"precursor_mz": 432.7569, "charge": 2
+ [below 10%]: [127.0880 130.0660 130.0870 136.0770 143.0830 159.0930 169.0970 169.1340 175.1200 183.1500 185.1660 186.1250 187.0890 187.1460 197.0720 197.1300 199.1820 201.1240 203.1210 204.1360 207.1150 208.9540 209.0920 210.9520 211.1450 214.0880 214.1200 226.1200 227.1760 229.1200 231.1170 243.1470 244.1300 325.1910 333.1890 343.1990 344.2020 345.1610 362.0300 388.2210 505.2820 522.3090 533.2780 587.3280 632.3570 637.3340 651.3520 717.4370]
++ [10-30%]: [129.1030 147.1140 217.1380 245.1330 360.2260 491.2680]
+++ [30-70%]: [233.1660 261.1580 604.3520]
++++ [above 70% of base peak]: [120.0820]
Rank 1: FILMVNK
Probability correct: 0.99
PTMs: none
Molecular formula: C41H69N9O9S
Theoretical neutral mass: 863.4939 Da
Bonds covered: 6 of 6
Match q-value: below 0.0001
Source protein: AP-4 complex subunit sigma (At2g19790, O82201)
Organism: Arabidopsis thaliana
Measured neutral mass: 863.499 Da
Ions assigned: 120.08 [F immonium]; 233.17 [a2]; 261.16 [b2]; 604.35 [b5]; 129.10 [y1-H2O]; 245.13 [int(LM)]; 360.23 [y3]; 491.27 [y4]; 147.11 [y1]; 217.14 [int(LM-CO)]; 244.13 [y2-NH3]; 130.09 [y1-NH3]; 214.12 [int(VN)]; 243.15 [b2-H2O]; 344.20 [int(LMV)]; 199.18 [int(IL-CO)]; 717.44 [y6]; 203.12 [int(MV-CO)]; 227.18 [int(IL)]; 343.20 [y3-NH3]; 186.13 [int(VN-CO)]; 231.12 [int(MV)]; 587.33 [y5-NH3]; 345.16 [int(MVN)]; 505.28 [b4]

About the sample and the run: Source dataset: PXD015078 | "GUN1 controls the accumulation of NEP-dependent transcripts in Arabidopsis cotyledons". Sample species: Arabidopsis thaliana. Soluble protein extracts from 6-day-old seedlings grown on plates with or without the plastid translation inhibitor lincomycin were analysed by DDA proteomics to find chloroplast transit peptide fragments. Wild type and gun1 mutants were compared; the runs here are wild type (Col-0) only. Sample conditions: strain: Col-0; genotype: wild type; material: seedlings (cotyledons); treatment: lincomycin; time: 6 days after sowing; extract: soluble protein fraction. Protease: trypsin. Source instrument: Q Exactive.